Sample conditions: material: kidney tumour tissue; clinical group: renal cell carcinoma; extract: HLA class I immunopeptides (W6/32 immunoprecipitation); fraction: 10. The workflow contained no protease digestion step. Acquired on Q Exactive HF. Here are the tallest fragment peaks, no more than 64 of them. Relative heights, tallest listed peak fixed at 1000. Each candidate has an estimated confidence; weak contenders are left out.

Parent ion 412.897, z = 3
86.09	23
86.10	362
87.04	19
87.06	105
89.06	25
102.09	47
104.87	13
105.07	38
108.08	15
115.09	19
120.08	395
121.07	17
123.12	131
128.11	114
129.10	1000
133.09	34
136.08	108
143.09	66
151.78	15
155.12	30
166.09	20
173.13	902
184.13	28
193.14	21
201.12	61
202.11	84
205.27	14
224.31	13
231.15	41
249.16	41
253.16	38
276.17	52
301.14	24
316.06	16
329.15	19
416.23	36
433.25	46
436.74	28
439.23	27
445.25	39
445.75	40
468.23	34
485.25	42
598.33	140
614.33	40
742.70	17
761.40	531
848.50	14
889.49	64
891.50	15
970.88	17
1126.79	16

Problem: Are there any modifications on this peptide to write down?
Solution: No modifications to list.

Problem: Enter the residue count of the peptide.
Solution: A total of 9 residues.

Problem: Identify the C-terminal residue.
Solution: F, that is, phenylalanine.

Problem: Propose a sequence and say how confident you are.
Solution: SIFKYLRYF [99%]

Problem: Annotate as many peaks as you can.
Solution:
* 173.13 = a2
* 761.40 = y5
* 120.08 = imm F
* 86.10 = imm L/I
* 598.33 = y4
* 136.08 = imm Y
* 889.49 = y6
* 201.12 = b2
* 276.17 = int FK
* 433.25 = int YLR
* 485.25 = y3
* 445.75 = y6(2+) iso1
* 445.25 = y6(2+)
* 468.23 = y3-17
* 436.74 = y6-17(2+)
* 439.23 = int FKY
* 166.09 = y1
* 329.15 = y2
* 891.50 = b7-17

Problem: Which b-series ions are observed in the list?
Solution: b2.

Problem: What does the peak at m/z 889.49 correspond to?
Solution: m/z 889.49 is due to y6, that is, the last 6 residues (KYLRYF), charge 1+.

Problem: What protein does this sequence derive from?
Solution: TBC1 domain family member 2B (TBC1D2B, Q9UPU7), residues 883 to 891.